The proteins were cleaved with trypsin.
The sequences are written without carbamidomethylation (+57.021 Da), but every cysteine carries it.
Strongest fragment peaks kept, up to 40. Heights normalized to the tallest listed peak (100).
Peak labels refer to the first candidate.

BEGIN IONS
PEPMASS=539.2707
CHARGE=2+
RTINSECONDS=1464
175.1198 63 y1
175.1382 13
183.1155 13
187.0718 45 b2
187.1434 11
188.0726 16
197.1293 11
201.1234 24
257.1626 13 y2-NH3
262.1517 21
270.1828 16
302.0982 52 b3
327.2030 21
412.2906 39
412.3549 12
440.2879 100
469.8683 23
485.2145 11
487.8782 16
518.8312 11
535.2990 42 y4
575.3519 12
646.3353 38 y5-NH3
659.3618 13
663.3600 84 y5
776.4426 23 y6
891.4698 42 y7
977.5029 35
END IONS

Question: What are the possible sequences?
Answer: DADIQNFVR [0.99]